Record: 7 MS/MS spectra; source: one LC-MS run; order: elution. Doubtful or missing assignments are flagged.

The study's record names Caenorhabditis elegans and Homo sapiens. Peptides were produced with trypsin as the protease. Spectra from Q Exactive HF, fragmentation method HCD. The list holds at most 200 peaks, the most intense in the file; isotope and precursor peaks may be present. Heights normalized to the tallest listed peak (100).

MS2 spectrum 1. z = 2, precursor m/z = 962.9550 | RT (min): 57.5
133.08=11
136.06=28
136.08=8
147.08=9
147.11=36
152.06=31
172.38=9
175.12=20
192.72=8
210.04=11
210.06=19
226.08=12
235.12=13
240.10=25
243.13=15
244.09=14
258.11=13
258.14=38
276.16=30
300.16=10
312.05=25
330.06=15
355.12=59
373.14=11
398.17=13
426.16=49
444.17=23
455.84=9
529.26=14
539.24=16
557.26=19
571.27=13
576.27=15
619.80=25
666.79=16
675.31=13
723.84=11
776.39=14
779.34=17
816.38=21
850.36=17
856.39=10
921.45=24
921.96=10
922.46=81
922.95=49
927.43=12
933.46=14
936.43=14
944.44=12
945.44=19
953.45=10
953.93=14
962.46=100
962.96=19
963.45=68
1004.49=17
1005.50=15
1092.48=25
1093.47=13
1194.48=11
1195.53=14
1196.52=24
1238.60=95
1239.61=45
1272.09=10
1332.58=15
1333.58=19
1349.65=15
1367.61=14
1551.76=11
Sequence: EQDALEPHATDEQAIEK selected as M+1
How sure: secure
Intensity explained: 45%
Cleavages seen: 11 of 16
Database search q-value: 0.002
Identified fragments:
mz,ion
147.11,y1
276.16,y2
933.46,y8
1004.49,y9
571.27,y10 2+
1238.60,y11
619.80,y11 2+
1551.76,y14
776.39,y14 2+
258.11,b2
373.14,b3
444.17,b4
557.26,b5
1092.48,b10
258.14,y2-H2O
1349.65,y12-H2O
675.31,y12-H2O 2+
240.10,b2-H2O
355.12,b3-H2O
426.16,b4-H2O
539.24,b5-H2O
529.26,a5
953.45,prec-H2O 2+
953.93,prec-NH3 2+
235.12,internal PH
243.13,internal LE
244.09,internal QD
300.16,internal DAL
1005.50,y9 isotope
1239.61,y11 isotope

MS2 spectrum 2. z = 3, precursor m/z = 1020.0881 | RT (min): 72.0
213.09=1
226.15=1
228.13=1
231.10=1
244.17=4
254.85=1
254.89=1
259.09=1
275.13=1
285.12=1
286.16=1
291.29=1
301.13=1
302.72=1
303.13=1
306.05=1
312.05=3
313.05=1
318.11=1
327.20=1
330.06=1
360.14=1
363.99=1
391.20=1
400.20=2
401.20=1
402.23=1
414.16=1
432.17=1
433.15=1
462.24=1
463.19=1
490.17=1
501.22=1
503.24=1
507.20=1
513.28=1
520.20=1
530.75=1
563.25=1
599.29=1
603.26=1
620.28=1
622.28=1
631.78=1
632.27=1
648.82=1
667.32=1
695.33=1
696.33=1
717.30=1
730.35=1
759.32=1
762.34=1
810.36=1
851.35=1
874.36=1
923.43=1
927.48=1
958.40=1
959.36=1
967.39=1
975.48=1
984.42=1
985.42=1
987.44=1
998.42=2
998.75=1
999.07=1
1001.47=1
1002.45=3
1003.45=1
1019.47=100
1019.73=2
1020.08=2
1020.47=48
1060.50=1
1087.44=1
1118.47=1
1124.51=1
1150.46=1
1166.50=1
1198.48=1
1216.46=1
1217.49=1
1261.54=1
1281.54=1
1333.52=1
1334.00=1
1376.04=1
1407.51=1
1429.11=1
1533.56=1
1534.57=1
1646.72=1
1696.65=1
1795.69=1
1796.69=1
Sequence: SNTEETC[Carbamidomethyl]HQEMADYVHHLDHC[Carbamidomethyl]AM[Oxidation]PK selected as M+2
How sure: secure
Intensity explained: 14%
Cleavages seen: 15 of 24
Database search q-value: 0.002
Identified fragments:
mz,ion
244.17,y2
391.20,y3
462.24,y4
759.32,y6
874.36,y7
987.44,y8
1124.51,y9
1261.54,y10
762.34,y12 2+
985.42,y16 2+
303.13,b3
432.17,b4
959.36,b8
1216.46,b10
1533.56,b13
1696.65,b14
1795.69,b15
1333.52,b22 2+
226.15,y2-H2O
327.20,y3-CH4SO
695.33,y6-CH4SO
810.36,y7-CH4SO
1060.50,y9-CH4SO
622.28,y10-H2O 2+
730.35,y12-CH4SO 2+
285.12,b3-H2O
414.16,b4-H2O
318.11,internal MAD
400.20,internal YVH
503.24,internal HHLD
401.20,internal YVH isotope
696.33,y6-CH4SO isotope
1534.57,b13 isotope
1796.69,b15 isotope

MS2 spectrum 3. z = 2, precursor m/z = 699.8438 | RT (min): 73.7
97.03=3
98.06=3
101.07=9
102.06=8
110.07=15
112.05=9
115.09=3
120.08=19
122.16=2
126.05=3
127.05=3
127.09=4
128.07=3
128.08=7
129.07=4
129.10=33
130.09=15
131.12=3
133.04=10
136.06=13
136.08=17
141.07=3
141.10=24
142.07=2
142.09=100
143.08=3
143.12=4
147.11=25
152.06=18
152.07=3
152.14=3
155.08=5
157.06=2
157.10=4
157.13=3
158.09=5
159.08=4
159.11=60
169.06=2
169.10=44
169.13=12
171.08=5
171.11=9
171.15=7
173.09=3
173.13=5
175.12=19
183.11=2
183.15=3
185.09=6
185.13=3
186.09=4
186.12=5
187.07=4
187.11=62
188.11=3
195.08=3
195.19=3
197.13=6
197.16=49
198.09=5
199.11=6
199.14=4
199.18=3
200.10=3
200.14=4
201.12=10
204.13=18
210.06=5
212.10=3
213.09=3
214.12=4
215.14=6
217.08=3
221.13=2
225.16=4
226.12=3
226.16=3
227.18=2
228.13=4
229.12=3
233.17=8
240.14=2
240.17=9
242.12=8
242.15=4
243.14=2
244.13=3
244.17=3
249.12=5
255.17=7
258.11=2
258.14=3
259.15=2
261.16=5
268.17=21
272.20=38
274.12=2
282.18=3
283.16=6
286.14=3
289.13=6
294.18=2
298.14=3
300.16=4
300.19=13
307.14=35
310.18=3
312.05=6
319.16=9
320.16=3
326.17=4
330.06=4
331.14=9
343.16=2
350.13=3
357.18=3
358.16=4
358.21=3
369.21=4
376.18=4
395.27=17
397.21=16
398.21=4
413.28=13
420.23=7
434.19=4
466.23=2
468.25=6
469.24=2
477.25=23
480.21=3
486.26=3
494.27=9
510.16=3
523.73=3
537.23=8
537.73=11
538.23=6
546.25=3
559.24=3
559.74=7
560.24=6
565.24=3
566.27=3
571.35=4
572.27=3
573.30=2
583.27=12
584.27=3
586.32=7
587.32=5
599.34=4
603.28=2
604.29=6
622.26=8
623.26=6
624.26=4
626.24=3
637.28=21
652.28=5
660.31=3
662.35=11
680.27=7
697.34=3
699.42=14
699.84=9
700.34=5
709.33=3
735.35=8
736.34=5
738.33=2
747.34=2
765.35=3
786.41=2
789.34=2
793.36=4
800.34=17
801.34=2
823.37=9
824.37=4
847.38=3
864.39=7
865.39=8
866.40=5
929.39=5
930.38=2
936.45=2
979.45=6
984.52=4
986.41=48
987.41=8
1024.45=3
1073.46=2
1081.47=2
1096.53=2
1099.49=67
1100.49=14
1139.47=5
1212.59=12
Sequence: K[Carboxymethyl]IIGEYC[Carbamidomethyl]GLC[Carbamidomethyl]K
How sure: favoured
Identified fragments:
mz,ion
147.11,y1
307.14,y2
420.23,y3
477.25,y4
637.28,y5
800.34,y6
929.39,y7
986.41,y8
1099.49,y9
1212.59,y10
300.19,b2
413.28,b3
599.34,b5
979.45,b8
129.10,y1-H2O
130.09,y1-NH3
289.13,y2-H2O
282.18,b2-H2O
283.16,b2-NH3
395.27,b3-H2O
159.11,a1
272.20,a2
571.35,a5
699.84,prec 2+
300.16,internal IGE
331.14,internal C[Carbamidomethyl]GL
350.13,internal GEY
510.16,internal GEYC[Carbamidomethyl]
102.06,imm. E
133.04,imm. C(cam)
136.08,imm. Y
700.34,prec 2+ isotope
801.34,y6 isotope
987.41,y8 isotope
1100.49,y9 isotope

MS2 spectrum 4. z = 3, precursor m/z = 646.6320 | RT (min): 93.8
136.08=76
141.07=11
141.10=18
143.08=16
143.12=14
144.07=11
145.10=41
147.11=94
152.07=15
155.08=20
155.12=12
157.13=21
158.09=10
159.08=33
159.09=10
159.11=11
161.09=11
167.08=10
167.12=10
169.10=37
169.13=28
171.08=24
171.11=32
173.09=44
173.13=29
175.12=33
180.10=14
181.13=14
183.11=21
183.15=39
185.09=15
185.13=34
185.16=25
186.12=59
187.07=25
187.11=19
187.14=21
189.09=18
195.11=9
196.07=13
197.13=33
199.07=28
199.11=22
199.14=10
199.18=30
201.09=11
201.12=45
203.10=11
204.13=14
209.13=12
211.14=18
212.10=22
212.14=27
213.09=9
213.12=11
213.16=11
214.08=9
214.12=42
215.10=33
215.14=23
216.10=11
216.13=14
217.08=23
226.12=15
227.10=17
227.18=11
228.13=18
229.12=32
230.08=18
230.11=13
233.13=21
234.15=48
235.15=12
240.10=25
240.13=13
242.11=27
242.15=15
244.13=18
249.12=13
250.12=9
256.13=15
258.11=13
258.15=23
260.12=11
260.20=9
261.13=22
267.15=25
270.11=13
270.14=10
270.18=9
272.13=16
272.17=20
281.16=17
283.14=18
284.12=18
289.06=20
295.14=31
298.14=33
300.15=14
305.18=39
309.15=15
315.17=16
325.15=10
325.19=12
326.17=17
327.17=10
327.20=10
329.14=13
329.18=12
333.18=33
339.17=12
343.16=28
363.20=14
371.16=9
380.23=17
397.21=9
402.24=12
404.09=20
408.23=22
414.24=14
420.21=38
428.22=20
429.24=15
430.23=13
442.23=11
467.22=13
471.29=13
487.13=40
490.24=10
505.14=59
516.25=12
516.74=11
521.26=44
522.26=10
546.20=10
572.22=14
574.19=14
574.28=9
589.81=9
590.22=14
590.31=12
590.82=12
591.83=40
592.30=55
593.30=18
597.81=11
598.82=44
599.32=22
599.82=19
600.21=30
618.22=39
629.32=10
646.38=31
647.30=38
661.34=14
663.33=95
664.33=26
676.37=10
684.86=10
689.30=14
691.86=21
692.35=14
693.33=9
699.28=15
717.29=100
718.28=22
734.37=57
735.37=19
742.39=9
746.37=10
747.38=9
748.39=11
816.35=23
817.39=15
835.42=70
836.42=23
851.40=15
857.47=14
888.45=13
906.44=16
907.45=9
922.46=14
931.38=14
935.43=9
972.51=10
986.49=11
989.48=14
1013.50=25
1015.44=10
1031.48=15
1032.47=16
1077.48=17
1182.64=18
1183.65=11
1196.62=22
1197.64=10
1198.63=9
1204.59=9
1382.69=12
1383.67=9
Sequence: C[Trioxidation]HDTLVVDTATAAATSGEK
How sure: probable
Intensity explained: 29%
Cleavages seen: 16 of 18
Identified fragments:
mz,ion
147.11,y1
333.18,y3
420.21,y4
521.26,y5
261.13,y5 2+
592.30,y6
663.33,y7
734.37,y8
835.42,y9
906.44,y10
289.06,b2
404.09,b3
505.14,b4
618.22,b5
717.29,b6
816.35,b7
931.38,b8
258.15,y2-H2O
315.17,y3-H2O
574.28,y6-H2O
888.45,y10-H2O
989.48,y11-H2O
1204.59,y13-NH3
487.13,b4-H2O
600.21,b5-H2O
699.28,b6-H2O
590.22,a5
214.12,internal AAA
226.12,internal ATA-H2O
242.11,internal ATS-H2O
244.13,internal ATA
260.12,internal ATS
467.22,internal HDTL
522.26,y5 isotope
593.30,y6 isotope
664.33,y7 isotope
718.28,b6 isotope
836.42,y9 isotope
907.45,y10 isotope

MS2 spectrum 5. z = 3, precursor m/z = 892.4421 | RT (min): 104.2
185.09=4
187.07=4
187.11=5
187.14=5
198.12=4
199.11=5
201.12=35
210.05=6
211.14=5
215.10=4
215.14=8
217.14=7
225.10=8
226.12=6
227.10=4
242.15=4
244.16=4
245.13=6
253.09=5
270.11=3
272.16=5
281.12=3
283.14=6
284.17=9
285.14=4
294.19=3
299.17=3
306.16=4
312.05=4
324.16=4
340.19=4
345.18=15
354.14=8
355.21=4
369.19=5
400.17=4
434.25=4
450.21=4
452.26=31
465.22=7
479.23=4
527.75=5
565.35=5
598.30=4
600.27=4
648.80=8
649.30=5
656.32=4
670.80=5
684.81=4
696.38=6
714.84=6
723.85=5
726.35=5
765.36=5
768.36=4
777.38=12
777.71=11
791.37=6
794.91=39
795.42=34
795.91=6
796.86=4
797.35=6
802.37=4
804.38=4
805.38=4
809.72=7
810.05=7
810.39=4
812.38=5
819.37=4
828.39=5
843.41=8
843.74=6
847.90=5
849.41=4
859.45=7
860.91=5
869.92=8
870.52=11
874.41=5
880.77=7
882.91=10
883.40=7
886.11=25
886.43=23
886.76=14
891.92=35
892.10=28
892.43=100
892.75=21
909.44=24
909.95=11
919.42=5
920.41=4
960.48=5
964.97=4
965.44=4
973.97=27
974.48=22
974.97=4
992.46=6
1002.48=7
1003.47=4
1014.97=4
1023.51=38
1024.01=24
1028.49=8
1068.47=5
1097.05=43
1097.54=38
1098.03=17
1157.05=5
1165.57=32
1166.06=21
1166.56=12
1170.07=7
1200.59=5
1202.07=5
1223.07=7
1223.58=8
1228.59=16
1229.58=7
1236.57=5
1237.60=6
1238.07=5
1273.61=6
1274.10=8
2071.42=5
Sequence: TVAPDARQYPEPIEM[Oxidation]TYMLPAHK selected as M+1
How sure: secure
Intensity explained: 27%
Cleavages seen: 12 of 22
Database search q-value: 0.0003
Identified fragments:
mz,ion
284.17,y2
355.21,y3
452.26,y4
565.35,y5
696.38,y6
859.45,y7
960.48,y8
1236.57,y10
723.85,y12 2+
1202.07,y20 2+
1237.60,y21 2+
201.12,b2
272.16,b3
1002.48,b9
1228.59,b11
434.25,y4-H2O
340.19,y6-NH3 2+
714.84,y12-H2O 2+
828.39,y14-NH3 2+
909.44,y15-H2O 2+
973.97,y16-NH3 2+
1170.07,y20-CH4SO 2+
849.41,b15-NH3 2+
244.16,a3
1200.59,a11
886.11,prec-H2O 3+
886.43,prec-NH3 3+
892.10,prec 3+
306.16,internal PAH
886.76,prec-NH3 3+ isotope
909.95,y15-H2O 2+ isotope
1229.58,b11 isotope

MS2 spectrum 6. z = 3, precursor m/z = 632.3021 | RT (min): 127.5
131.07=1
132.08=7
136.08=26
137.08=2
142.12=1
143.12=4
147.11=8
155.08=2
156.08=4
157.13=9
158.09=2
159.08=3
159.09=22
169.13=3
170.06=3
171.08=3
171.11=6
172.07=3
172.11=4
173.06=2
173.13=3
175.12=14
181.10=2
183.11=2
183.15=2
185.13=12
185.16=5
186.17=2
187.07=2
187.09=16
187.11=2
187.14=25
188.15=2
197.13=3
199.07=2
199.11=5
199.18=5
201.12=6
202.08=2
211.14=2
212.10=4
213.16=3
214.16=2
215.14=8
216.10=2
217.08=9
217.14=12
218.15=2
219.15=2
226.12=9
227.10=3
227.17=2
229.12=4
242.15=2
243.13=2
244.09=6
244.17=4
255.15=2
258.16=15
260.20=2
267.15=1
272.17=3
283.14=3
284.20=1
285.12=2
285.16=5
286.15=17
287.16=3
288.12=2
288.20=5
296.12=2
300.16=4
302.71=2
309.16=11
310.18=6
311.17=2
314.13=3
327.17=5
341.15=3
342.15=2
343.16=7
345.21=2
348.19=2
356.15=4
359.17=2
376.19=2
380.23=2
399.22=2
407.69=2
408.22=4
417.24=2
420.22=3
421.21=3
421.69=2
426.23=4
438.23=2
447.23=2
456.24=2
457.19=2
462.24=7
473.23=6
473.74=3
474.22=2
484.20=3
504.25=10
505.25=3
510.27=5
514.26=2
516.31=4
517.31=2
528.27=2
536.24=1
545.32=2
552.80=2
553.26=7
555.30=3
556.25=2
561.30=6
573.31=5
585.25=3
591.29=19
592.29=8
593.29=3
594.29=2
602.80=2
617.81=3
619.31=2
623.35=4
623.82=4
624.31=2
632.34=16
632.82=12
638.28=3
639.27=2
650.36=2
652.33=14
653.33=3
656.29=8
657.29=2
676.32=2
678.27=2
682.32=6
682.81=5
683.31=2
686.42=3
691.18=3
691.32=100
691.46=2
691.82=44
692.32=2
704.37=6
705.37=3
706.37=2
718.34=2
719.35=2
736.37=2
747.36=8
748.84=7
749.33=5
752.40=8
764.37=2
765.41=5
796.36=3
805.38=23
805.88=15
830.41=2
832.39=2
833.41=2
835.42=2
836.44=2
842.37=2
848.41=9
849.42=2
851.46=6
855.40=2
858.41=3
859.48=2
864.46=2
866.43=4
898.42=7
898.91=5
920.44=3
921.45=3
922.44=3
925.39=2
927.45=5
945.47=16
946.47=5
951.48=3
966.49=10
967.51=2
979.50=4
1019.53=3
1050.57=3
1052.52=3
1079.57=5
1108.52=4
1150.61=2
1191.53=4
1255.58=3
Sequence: VWLDPNEVSEISGANSR plus a sodium ion in place of a proton (+21.982 Da), site not determined
How sure: probable
Identified fragments:
mz,ion
175.12,y1
376.19,y3
447.23,y4
504.25,y5
591.29,y6
704.37,y7
833.41,y8
920.44,y9
510.27,y10 2+
691.32,y13 2+
748.84,y14 2+
805.38,y15 2+
898.42,y16 2+
286.15,b2
1191.53,b10
158.09,y1-NH3
359.17,y3-NH3
682.32,y13-H2O 2+
258.16,a2
216.10,internal SGA
678.27,internal PNE[Cation:Na]VSE
159.09,imm. W
287.16,b2 isotope
505.25,y5 isotope
592.29,y6 isotope
593.29,y6 2nd isotope
691.82,y13 2+ isotope
692.32,y13 2+ 2nd isotope
705.37,y7 isotope
706.37,y7 2nd isotope
749.33,y14 2+ isotope
805.88,y15 2+ isotope
921.45,y9 isotope

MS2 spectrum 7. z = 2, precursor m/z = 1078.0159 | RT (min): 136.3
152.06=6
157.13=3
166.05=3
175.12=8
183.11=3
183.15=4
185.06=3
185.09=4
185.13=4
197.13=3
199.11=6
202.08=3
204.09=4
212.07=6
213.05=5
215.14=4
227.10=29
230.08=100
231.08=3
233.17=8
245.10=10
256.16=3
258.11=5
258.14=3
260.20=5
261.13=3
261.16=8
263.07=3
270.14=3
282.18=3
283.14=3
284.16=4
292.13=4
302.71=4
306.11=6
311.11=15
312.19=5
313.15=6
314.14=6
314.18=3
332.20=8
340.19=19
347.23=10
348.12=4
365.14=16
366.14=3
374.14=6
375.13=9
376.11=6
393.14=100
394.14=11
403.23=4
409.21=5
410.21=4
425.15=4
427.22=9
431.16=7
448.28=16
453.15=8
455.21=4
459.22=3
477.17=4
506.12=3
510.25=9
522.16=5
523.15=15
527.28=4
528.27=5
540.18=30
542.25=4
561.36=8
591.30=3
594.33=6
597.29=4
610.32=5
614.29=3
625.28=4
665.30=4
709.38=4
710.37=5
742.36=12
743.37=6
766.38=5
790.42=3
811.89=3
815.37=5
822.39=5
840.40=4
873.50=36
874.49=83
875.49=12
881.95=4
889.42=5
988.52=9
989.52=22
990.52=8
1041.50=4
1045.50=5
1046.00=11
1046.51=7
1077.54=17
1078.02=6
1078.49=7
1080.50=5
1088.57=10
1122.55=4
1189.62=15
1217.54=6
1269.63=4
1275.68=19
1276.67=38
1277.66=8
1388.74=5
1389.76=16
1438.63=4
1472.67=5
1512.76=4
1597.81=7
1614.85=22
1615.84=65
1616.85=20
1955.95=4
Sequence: DNYM[Oxidation]PEISTVDPSQ[Deamidated]LTSIK
How sure: probable
Intensity explained: 64%
Cleavages seen: 13 of 18
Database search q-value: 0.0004
Identified fragments:
mz,ion
260.20,y2
347.23,y3
448.28,y4
561.36,y5
874.49,y8
989.52,y9
1088.57,y10
1189.62,y11
1276.67,y12
1389.76,y13
1615.84,y15
881.95,y16 2+
230.08,b2
393.14,b3
540.18,b4
1597.81,y15-H2O
212.07,b2-H2O
213.05,b2-NH3
375.13,b3-H2O
376.11,b3-NH3
522.16,b4-H2O
523.15,b4-NH3
202.08,a2
365.14,a3
1046.00,prec-CH4SO 2+
185.09,internal PS
197.13,internal LT-H2O
199.11,internal PE-CO
215.14,internal LT
227.10,internal PE
245.10,internal M[Oxidation]P
311.11,internal YM[Oxidation]
314.14,internal PSQ[Deamidated]
340.19,internal PEI
374.14,internal M[Oxidation]PE
425.15,internal NYM[Oxidation]
427.22,internal PEIS
528.27,internal PEIST
231.08,b2 isotope
394.14,b3 isotope
875.49,y8 isotope
990.52,y9 isotope
1046.51,prec-CH4SO 2+ isotope
1616.85,y15 isotope